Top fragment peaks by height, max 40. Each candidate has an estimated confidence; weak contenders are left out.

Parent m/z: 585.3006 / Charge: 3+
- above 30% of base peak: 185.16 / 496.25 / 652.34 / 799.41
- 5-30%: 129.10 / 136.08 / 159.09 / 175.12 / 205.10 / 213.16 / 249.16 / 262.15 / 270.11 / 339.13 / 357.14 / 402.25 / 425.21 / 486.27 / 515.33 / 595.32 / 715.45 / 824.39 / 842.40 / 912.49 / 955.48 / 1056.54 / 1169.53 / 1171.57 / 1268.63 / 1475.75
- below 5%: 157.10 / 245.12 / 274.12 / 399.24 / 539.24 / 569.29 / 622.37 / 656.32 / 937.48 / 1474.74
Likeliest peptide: VIWSPDGSLFGVAYSR (prob. 99%)
Modified residues: none | Chemical formula: C82H120N20O23 | Precursor mass error: -2.0 ppm | Cleavages seen: 13 of 15 | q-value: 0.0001 | Order taken from the database: V1-I2, G7-S8
Matched peaks:
129.10	int GV-28
136.08	immonium Y
157.10	int GV
159.09	immonium W
175.12	y1
185.16	a2
205.10	int FG
213.16	b2
245.12	y2-17
262.15	y2
270.11	int PDG
274.12	int WS
357.14	int SPDG
399.24	b3
425.21	y3
486.27	b4
496.25	y4
595.32	y5
652.34	y6
799.41	y7
824.39	b8-18
842.40	b8
912.49	y8
937.48	b9-18
955.48	b9
1056.54	y10
1171.57	y11
1268.63	y12
1474.74	b14-18

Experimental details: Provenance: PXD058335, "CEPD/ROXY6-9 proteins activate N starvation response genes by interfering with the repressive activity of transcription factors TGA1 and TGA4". Biological source: Arabidopsis thaliana. The sample: strain: Col-0; material: root; treatment: biotin 150 µM, 1 h; extract: streptavidin pull-down of biotinylated proteins. Digestion of the proteins employed trypsin. MS/MS acquired on Q Exactive HF. These are deconvoluted peaks, so an ion of higher charge, the precursor included, can appear at its 1+ m/z.